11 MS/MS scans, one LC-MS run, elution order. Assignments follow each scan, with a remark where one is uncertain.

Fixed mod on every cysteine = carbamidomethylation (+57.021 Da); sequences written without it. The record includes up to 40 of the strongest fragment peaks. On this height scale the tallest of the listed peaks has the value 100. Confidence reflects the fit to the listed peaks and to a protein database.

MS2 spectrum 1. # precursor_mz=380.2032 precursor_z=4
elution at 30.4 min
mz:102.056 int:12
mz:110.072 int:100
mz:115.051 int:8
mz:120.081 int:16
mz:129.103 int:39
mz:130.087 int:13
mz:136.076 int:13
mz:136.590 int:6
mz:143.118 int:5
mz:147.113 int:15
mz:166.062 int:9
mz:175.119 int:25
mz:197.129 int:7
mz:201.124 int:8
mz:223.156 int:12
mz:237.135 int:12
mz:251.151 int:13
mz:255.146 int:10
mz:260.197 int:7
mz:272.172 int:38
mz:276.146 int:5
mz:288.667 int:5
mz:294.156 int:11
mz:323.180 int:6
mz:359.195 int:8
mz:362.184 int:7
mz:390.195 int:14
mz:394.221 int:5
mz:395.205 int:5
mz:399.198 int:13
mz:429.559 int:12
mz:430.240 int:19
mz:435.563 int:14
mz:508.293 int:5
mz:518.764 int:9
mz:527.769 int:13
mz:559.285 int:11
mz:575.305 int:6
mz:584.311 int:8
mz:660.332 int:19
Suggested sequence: GGVHISGLHTESAPR (prob. 0.99)
Backbone bonds with an ion: 10 of 14 | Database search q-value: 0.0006 | Protein's organism: Homo sapiens | Measured neutral mass: 1516.784 Da
Matched peaks:
mz,ion
175.119,y1
272.172,y2
136.590,y2++
430.240,y4
559.285,y5
660.332,y6
399.198,y7++
527.769,y10++
584.311,y11++
435.563,y12+++
115.051,b2
255.146,y2-NH3
390.195,y7-H2O++
518.764,y10-H2O++
575.305,y11-H2O++
201.124,int(IS)
223.156,int(HI-CO)
237.135,int(VH)
251.151,int(HI)
294.156,int(GVH)
395.205,int(HISG)
102.056,immonium E
110.072,immonium H

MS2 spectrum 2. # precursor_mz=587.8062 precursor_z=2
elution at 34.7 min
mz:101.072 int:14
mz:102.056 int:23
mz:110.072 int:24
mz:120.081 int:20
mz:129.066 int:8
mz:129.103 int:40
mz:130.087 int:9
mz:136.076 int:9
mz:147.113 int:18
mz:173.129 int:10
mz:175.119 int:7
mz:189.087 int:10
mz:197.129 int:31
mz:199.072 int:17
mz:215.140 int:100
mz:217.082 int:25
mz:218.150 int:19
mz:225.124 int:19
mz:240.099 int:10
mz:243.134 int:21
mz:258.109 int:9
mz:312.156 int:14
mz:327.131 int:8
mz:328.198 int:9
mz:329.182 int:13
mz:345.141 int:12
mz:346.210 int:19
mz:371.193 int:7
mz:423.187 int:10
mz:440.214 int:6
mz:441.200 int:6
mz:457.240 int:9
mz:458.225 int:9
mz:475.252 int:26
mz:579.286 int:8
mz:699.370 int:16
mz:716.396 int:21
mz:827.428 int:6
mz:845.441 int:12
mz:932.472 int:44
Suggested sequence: ELSEQLEQAK (prob. 0.99)
Backbone bonds with an ion: 7 of 9 | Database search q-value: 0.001 | Protein's organism: Homo sapiens | Measured neutral mass: 1173.598 Da
Matched peaks:
mz,ion
147.113,y1
218.150,y2
346.210,y3
475.252,y4
716.396,y6
845.441,y7
932.472,y8
243.134,b2
129.103,y1-H2O
130.087,y1-NH3
328.198,y3-H2O
329.182,y3-NH3
457.240,y4-H2O
458.225,y4-NH3
699.370,y6-NH3
827.428,y7-H2O
225.124,b2-H2O
312.156,b3-H2O
441.200,b4-H2O
102.056,a1
215.140,a2
579.286,precursor-NH3++
189.087,int(SE-CO)
199.072,int(SE-H2O)
217.082,int(SE)
240.099,int(EQ-H2O)
258.109,int(EQ)
327.131,int(SEQ-H2O)
345.141,int(SEQ)
371.193,int(EQL)
101.072,immonium Q

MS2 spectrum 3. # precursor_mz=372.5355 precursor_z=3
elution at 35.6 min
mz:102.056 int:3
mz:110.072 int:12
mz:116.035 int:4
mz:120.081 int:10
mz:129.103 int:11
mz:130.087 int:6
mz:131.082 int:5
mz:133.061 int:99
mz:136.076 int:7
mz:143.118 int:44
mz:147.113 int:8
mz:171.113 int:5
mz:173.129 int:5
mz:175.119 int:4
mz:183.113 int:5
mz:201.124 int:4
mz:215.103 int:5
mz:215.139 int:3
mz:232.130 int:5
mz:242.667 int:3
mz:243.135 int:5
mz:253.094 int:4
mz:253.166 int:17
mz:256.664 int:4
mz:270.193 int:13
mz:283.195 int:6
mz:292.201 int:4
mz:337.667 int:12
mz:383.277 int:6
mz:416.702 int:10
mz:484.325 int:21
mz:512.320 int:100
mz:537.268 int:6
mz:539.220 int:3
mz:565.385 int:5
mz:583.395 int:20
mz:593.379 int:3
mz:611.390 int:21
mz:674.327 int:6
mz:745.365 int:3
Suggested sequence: GLISAHDQFK (prob. 0.95)
Backbone bonds with an ion: 6 of 9 | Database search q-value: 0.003 | Protein's organism: Homo sapiens | Measured neutral mass: 1114.585 Da
Matched peaks:
mz,ion
147.113,y1
537.268,y4
674.327,y5
337.667,y5++
745.365,y6
416.702,y7++
171.113,b2
129.103,y1-H2O
130.087,y1-NH3
143.118,a2
110.072,immonium H
120.081,immonium F

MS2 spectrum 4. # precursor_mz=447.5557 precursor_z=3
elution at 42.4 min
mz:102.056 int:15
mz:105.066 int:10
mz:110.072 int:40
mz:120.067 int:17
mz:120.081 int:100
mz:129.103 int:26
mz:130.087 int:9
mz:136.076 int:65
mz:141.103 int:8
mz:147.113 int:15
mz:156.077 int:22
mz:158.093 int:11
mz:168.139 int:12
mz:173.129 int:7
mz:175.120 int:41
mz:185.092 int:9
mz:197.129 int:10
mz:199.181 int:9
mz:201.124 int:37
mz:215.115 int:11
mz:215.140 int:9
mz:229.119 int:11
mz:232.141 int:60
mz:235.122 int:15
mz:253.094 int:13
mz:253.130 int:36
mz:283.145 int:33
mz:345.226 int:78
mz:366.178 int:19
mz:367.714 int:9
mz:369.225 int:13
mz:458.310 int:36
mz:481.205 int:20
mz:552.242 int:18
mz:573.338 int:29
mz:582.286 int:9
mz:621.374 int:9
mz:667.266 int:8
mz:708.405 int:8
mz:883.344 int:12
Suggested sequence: DLHDAN(deam)TDLIGR (prob. 0.98)
Backbone bonds with an ion: 10 of 11 | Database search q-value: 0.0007 | Protein's organism: Homo sapiens | Measured neutral mass: 1339.645 Da
Matched peaks:
mz,ion
175.120,y1
232.141,y2
345.226,y3
458.310,y4
573.338,y5
229.119,b2
366.178,b3
481.205,b4
552.242,b5
667.266,b6
883.344,b8
158.093,y1-NH3
215.115,y2-NH3
201.124,a2
253.094,int(HD)
110.072,immonium H

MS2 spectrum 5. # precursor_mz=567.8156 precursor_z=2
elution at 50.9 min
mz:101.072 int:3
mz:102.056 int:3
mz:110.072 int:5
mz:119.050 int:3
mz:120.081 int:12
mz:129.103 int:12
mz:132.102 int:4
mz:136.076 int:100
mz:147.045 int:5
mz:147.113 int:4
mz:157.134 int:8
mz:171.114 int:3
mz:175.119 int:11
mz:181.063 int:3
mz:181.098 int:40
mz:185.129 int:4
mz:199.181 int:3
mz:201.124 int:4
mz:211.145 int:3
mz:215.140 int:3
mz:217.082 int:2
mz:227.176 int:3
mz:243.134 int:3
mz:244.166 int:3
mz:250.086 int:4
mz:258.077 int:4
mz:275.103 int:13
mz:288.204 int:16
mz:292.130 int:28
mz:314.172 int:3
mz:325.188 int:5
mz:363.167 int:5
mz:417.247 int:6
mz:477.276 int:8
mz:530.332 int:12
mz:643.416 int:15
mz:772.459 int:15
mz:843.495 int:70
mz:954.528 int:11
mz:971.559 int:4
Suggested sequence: YQAEIIELR (prob. 0.99)
Backbone bonds with an ion: 8 of 8 | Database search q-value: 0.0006 | Measured neutral mass: 1133.617 Da
Matched peaks:
mz,ion
175.119,y1
288.204,y2
417.247,y3
530.332,y4
643.416,y5
772.459,y6
843.495,y7
971.559,y8
292.130,b2
363.167,b3
954.528,y8-NH3
477.276,y8-H2O++
275.103,b2-NH3
199.181,int(II-CO)
215.140,int(EI-CO)
227.176,int(II)
243.134,int(EI)
314.172,int(AEI)
101.072,immonium Q
102.056,immonium E
136.076,immonium Y

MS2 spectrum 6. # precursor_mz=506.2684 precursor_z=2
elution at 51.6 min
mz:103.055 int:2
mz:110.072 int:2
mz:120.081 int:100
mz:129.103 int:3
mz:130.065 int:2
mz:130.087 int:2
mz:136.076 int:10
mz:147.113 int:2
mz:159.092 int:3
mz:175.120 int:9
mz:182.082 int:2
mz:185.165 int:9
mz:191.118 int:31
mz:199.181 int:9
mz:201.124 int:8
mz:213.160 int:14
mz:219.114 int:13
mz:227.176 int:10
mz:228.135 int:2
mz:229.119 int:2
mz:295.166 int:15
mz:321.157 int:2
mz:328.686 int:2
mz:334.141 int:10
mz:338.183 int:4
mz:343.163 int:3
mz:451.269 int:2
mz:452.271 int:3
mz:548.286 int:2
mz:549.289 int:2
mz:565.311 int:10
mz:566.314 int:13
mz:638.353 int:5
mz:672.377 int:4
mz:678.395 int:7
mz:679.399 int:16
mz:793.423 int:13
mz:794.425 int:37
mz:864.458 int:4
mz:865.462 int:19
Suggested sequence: FADINLYR (prob. 0.99)
Backbone bonds with an ion: 7 of 7 | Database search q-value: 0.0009 | Protein's organism: Homo sapiens | Measured neutral mass: 1010.522 Da
Matched peaks:
mz,ion
175.120,y1
338.183,y2
451.269,y3
565.311,y4
678.395,y5
793.423,y6
864.458,y7
219.114,b2
334.141,b3
321.157,y2-NH3
548.286,y4-NH3
191.118,a2
201.124,int(DI-CO)
228.135,int(IN)
229.119,int(DI)
343.163,int(DIN)
120.081,immonium F
136.076,immonium Y

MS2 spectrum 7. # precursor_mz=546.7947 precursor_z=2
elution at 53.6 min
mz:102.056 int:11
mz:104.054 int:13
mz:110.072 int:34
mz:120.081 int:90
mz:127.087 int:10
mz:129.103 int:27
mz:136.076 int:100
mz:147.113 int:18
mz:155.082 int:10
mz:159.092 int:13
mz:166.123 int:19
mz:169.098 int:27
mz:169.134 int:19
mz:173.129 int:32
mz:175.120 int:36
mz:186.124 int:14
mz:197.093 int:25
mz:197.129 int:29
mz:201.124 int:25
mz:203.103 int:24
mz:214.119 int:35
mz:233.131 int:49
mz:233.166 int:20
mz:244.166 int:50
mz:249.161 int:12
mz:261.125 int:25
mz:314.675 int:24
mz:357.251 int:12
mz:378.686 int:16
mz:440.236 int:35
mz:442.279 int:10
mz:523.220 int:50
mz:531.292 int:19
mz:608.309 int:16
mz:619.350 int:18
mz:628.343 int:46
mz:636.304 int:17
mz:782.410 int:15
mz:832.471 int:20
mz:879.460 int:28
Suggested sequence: VNPYFDIPK (prob. 0.99)
Backbone bonds with an ion: 6 of 8 | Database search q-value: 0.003 | Protein's organism: Homo sapiens | Measured neutral mass: 1091.575 Da
Matched peaks:
mz,ion
147.113,y1
244.166,y2
357.251,y3
619.350,y5
782.410,y6
879.460,y7
440.236,y7++
214.119,b2
129.103,y1-H2O
197.093,b2-NH3
186.124,a2
233.131,int(PY-CO)
261.125,int(PY)
523.220,int(PYFD)
636.304,int(PYFDI)
120.081,immonium F
136.076,immonium Y

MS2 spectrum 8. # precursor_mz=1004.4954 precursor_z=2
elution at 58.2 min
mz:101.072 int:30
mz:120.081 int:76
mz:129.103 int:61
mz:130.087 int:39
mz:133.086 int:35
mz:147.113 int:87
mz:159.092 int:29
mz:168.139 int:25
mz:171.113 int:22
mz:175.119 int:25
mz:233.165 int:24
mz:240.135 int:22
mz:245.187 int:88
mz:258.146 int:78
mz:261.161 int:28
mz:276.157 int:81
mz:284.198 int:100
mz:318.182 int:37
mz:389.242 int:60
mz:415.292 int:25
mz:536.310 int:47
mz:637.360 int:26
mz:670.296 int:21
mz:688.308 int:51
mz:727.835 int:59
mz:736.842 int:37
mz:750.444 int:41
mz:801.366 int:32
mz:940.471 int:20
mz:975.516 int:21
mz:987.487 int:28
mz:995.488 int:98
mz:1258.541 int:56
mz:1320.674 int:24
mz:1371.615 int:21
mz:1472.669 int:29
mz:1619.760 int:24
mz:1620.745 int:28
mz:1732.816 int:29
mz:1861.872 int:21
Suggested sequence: EECLRPGEATDLTFLEK (prob. 0.90)
Backbone bonds with an ion: 7 of 16 | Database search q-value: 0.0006 | Protein's organism: Homo sapiens | Measured neutral mass: 2006.976 Da
Matched peaks:
mz,ion
147.113,y1
276.157,y2
389.242,y3
536.310,y4
637.360,y5
750.444,y6
1320.674,y12
688.308,b5
1258.541,b11
1371.615,b12
1472.669,b13
736.842,b13++
1619.760,b14
1732.816,b15
1861.872,b16
129.103,y1-H2O
130.087,y1-NH3
258.146,y2-H2O
670.296,b5-H2O
727.835,b13-H2O++
801.366,b14-H2O++
995.488,precursor-H2O++
233.165,int(FL-CO)
261.161,int(FL)
120.081,immonium F

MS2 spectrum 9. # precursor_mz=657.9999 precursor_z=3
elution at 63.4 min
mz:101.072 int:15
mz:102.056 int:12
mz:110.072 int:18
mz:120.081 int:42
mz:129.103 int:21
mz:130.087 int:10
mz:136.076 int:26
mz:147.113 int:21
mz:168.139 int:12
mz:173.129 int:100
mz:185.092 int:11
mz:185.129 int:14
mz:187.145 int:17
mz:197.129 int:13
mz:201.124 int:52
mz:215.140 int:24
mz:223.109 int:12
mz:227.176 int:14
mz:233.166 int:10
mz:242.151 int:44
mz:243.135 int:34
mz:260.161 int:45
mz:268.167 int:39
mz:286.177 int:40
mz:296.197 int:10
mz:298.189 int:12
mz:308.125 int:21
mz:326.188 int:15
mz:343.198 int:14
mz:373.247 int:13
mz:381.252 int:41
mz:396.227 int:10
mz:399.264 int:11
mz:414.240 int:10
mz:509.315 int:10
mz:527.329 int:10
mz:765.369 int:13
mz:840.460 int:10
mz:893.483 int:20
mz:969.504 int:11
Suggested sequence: ISIEM(ox)NGT(fo)LEDQLSHLK (prob. 0.35) / none of these (prob. 0.65)
Measured neutral mass: 1970.978 Da
Matched peaks:
mz,ion
147.113,y1
840.460,y7
969.504,y8
765.369,y13++
201.124,b2
129.103,y1-H2O
130.087,y1-NH3
296.197,b3-H2O
173.129,a2
101.072,immonium Q
102.056,immonium E
110.072,immonium H

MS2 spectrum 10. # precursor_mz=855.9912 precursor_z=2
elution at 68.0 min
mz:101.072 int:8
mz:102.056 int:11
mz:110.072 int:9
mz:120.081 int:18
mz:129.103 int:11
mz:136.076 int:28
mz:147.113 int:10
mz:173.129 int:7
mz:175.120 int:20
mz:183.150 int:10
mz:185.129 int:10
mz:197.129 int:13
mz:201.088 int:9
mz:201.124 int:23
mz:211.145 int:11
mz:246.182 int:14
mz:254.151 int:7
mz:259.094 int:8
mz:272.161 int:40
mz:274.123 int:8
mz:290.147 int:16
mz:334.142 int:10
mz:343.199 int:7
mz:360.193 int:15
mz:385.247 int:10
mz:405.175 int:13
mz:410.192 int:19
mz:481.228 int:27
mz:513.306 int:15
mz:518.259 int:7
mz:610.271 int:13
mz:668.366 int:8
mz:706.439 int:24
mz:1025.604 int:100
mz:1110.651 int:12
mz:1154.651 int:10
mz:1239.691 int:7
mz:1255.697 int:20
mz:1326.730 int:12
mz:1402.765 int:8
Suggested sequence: SLALATEPPTESLLLR (prob. 0.90)
Backbone bonds with an ion: 7 of 15 | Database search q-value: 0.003 | Measured neutral mass: 1709.968 Da
Matched peaks:
mz,ion
175.120,y1
1025.604,y9
513.306,y9++
1154.651,y10
1255.697,y11
1326.730,y12
201.124,b2
272.161,b3
385.247,b4
254.151,b3-H2O
668.366,b7-H2O
173.129,a2
185.129,int(LA)
102.056,immonium E

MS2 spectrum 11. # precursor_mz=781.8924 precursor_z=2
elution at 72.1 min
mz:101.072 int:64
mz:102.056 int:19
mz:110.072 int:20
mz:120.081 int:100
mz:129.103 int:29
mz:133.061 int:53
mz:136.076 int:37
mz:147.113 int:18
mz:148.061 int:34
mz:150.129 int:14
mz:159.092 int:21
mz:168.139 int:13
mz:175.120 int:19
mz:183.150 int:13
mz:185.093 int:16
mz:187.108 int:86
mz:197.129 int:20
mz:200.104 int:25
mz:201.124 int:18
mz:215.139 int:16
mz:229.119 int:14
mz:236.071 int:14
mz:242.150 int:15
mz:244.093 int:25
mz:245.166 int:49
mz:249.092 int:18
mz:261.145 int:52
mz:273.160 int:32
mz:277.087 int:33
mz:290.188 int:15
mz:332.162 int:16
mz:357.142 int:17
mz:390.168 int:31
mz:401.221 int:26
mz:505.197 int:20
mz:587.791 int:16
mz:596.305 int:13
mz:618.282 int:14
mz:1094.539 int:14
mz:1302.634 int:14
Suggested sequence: M(ox)EIDLKDLEAQIE (prob. 0.99)
Backbone bonds with an ion: 7 of 12 | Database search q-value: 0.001 | Protein's organism: Homo sapiens | Measured neutral mass: 1561.770 Da
Matched peaks:
mz,ion
148.061,y1
261.145,y2
277.087,b2
390.168,b3
505.197,b4
618.282,b5
587.791,b10++
1302.634,b11
249.092,a2
101.072,immonium Q
102.056,immonium E

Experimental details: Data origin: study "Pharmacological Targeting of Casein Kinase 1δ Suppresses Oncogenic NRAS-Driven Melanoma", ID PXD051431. Source species: Homo sapiens. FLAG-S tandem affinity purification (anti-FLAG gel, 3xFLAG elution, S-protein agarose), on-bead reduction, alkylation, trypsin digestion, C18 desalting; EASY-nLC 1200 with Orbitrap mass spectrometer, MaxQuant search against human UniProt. Recorded for this sample: strain: SK-MEL-103; material: cells; treatment: bait: FLAG-S-NRAS Q61R; extract: tandem affinity purification (anti-FLAG then S-protein). enzyme=trypsin. The measurements used Q Exactive as the mass spectrometer and HCD for fragmentation.